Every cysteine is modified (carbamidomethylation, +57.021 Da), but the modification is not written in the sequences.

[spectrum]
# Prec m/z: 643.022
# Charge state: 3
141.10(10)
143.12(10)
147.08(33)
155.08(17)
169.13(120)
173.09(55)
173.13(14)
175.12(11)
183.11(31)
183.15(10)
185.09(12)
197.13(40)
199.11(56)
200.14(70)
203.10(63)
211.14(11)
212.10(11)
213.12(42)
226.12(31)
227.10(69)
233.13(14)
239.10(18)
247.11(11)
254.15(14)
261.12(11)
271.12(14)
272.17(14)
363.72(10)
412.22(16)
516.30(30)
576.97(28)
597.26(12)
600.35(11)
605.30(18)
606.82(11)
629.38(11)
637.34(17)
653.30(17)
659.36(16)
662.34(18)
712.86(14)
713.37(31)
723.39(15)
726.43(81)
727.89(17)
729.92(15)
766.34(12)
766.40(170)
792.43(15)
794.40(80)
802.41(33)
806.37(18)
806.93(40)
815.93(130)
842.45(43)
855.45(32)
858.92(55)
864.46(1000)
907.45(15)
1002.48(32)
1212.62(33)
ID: AKPVSQMRMATPLLMRP
Probability correct: 0.90
Molecular formula: C83H147N25O21S3; Share of listed intensity explained: 67%; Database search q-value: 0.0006; Protein: H-2 class II histocompatibility antigen gamma chain (Cd74, P04441); Protein's organism: Mus musculus
Peak assignments: 272.17 -> y2, 516.30 -> y4, 629.38 -> y5, 726.43 -> y6, 363.72 -> y6++, 766.40 -> y13++, 815.93 -> y14++, 864.46 -> y15++, 200.14 -> b2, 806.93 -> y14-H2O++, 855.45 -> y15-H2O++, 183.11 -> b2-NH3, 637.34 -> parent-NH3+++, 155.08 -> int(AT-H2O), 169.13 -> int(PV-CO), 173.09 -> int(AT), 183.15 -> int(PL-CO), 197.13 -> int(PV), 199.11 -> int(TP), 211.14 -> int(PL), 412.22 -> int(PVSQ)

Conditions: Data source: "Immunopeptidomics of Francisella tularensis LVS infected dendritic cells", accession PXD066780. MHC-II (I-Ab) complexes were immunoprecipitated with Y-3P antibody, acid-eluted and cleaned by SCX and C18 solid-phase extraction. Bacterial pellets were lysed in SDC and digested with Lys-C/trypsin. Nano-LC C18 reversed phase with positive-mode HCD DDA on a Q Exactive. A protease was not used on the sample before the peptides were measured. The instrument used was Q Exactive.